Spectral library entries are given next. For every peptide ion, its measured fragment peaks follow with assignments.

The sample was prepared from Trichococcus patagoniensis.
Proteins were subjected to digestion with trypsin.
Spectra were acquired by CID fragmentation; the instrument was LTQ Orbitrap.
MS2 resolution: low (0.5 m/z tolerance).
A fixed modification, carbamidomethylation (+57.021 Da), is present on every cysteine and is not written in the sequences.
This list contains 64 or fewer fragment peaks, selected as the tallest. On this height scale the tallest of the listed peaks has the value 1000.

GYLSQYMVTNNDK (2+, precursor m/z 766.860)
288.89 [56]  333.69 [98]  420.99 [83](b4)  473.23 [48]  490.20 [350](y4)
491.67 [34]  530.93 [65]  549.13 [131](b5)  573.32 [47]  574.17 [84](y5-NH3)
580.75 [33]  591.19 [1000](y5)  600.38 [46](y10++)  647.58 [70]  648.37 [80]
656.52 [267]  673.24 [47](y6-NH3)  676.62 [57]  690.20 [648](y6)  692.92 [36]
694.28 [115](b6-H2O)  695.09 [36]  711.47 [33]  712.11 [337](b6)  740.38 [40]
744.66 [46]  748.79 [136]  749.43 [348]  757.57 [175](precursor-H2O++)  758.45 [41]
804.23 [42](y7-NH3)  810.91 [38]  814.54 [41]  821.17 [447](y7)  825.17 [93](b7-H2O)
825.94 [102]  842.57 [137]  843.27 [339](b7)  855.40 [38]  865.85 [34]
889.27 [62]  914.07 [101]  924.13 [243](b8-H2O)  925.26 [63]  941.45 [99]
942.16 [812](b8)  966.87 [67]  983.71 [130]  984.39 [492](y8)  1002.24 [33]
1011.07 [47]  1025.10 [97]  1043.05 [432]  1112.39 [243](y9)  1139.28 [42](b10-H2O)
1157.26 [112](b10)  1181.75 [59]  1182.55 [51]  1198.76 [148]  1199.40 [563](y10)
1254.01 [41]  1271.07 [78]  1386.33 [86](b12)  1387.22 [43](b12 M+1)
Probability: 99%

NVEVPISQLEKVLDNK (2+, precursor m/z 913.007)
343.19 [144](b3)  442.23 [59]  489.42 [54]  587.61 [39]  641.34 [58]
683.84 [48]  692.58 [313](y12++)  716.54 [43]  720.27 [48]  729.01 [126]
741.96 [259](y13++)  742.77 [49]  797.26 [44]  806.56 [277](y14++)  831.39 [62]
837.72 [214]  839.68 [45]  845.51 [149]  856.12 [45]  861.97 [43]
864.61 [62]  880.37 [91]  895.65 [108]  901.75 [42]  903.32 [41]
904.46 [195]  1025.68 [110]  1083.41 [77]  1101.43 [41]  1123.47 [83]
1124.37 [62]  1147.82 [56]  1154.57 [95]  1155.52 [54]  1173.44 [76](y10)
1204.88 [43]  1211.06 [74]  1237.41 [57](b11)  1238.33 [40](b11 M+1)  1246.61 [49]
1247.37 [57]  1255.37 [74]  1256.04 [147]  1256.68 [72]  1267.39 [87]
1268.40 [156](y11-H2O)  1281.55 [140]  1282.66 [81]  1296.72 [44]  1305.85 [43]
1336.37 [124](b12)  1337.37 [51](b12 M+1)  1365.49 [60](y12-H2O)  1366.53 [145](y12-NH3)  1383.46 [1000](y12)
1384.58 [609](y12 M+1)  1449.46 [87](b13)  1450.50 [62](b13 M+1)  1482.65 [87](y13)  1483.52 [66](y13 M+1)
1564.56 [304](b14)  1565.53 [196](b14 M+1)  1611.55 [57](y14)  1612.58 [62](y14 M+1)
Probability: 99%

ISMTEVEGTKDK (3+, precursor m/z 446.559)
173.14 [28](a2)  200.85 [74](b2)  328.66 [10]  329.91 [15]  331.08 [11]
373.58 [15]  376.26 [22]  379.96 [16]  384.22 [10]  393.36 [16]
417.06 [11]  418.20 [13]  425.45 [12]  429.92 [44]  434.66 [24]
435.66 [13]  436.79 [29]  437.54 [13]  439.76 [13]  474.40 [17]
475.47 [33]  503.87 [121](y9++)  525.51 [19]  526.38 [11]  548.25 [20](y5)
560.34 [66](y10-H2O++)  561.55 [33]  562.36 [35]  569.39 [998](y10++)  571.40 [11]
586.30 [11]  587.27 [11]  603.74 [97](y11-H2O++)  604.79 [16]  608.75 [18]
612.72 [1000](y11++)  613.44 [161]  614.52 [11]  617.64 [140]  618.41 [26]
638.13 [13]  664.41 [12]  677.15 [19]  704.30 [11]  776.52 [14]
905.39 [13]  1006.30 [18]
Probability: 99%

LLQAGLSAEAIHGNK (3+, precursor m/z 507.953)
198.89 [60]  203.90 [50]  227.00 [60]  227.69 [23]  242.51 [23]
276.63 [39]  280.13 [22]  294.54 [52]  313.27 [21]  325.37 [22]
327.21 [43]  363.34 [21]  376.44 [84]  378.16 [47]  384.53 [36]
388.18 [32]  392.16 [20]  399.09 [23]  402.27 [25]  403.77 [21]
407.11 [20]  408.08 [54]  408.86 [27]  415.78 [57]  420.73 [34]
432.66 [206](y13+++)  446.38 [45]  450.53 [47]  463.48 [78]  469.89 [167]
478.57 [42]  480.73 [60]  488.95 [66]  490.15 [104]  491.33 [85]
492.92 [27]  519.16 [39]  520.13 [33]  524.40 [41]  546.69 [24]
548.79 [206](y11++)  551.03 [29]  556.16 [24]  566.03 [30]  575.71 [23]
579.33 [55]  580.85 [49]  584.19 [327](y12++)  584.84 [82]  620.59 [35]
639.50 [186](y6)  648.33 [1000](y13++)  649.06 [87]  681.80 [34]  704.81 [60]
707.05 [38]  731.43 [26]  740.72 [62]  753.39 [42]  768.45 [59](y7)
810.37 [21]  816.29 [38]  882.53 [27]  953.85 [36]
Probability: 99%